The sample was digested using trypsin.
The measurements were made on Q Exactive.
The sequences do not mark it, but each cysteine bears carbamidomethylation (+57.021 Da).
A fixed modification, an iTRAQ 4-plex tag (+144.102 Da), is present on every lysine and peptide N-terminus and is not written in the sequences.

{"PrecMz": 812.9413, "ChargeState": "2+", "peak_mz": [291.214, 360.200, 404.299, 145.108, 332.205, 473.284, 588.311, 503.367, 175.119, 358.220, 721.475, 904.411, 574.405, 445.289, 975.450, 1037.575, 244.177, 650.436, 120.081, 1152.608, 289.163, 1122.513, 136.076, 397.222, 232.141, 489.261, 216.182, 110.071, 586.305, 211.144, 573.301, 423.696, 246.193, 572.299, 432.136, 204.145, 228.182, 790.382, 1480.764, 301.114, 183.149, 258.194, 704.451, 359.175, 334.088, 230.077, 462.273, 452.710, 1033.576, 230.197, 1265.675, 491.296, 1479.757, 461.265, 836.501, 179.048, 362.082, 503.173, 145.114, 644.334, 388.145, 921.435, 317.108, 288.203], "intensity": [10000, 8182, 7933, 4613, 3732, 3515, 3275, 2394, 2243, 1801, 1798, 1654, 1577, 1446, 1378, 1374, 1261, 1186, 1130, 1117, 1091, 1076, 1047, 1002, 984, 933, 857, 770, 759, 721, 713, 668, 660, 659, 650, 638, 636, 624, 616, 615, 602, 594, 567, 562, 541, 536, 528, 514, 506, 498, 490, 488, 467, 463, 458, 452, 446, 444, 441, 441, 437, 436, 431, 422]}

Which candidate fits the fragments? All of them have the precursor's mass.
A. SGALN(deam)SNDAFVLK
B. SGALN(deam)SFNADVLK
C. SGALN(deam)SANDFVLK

A, sequence SGALN(deam)SNDAFVLK.

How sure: near certain
Peak labels: y1 +K 291.21 | y2 +L 404.30 | y3 +V 503.37 | y4 +F 650.44 | y5 +A 721.48 | y6 +D 836.50 | y8 +SN 1037.58 | y9 +N(deam) 1152.61 | y10 +L 1265.68 | b1 +S 232.14 | b2 +G 289.16 | b3 +A 360.20 | b4 +L 473.28 | b5 +N(deam) 588.31 | b8 +SND 904.41 | b9 +A 975.45 | b10 +F 1122.51 | y5-17 704.45 | a1 204.15 | a3 332.21 | a4 445.29 | int(ND) 230.08 | int(NDA) 301.11 | int(N(deam)SN) 317.11 | int(SNDA) 388.15 | int(N(deam)SND) 432.14 | Imm-F 120.08 | intact tag 145.11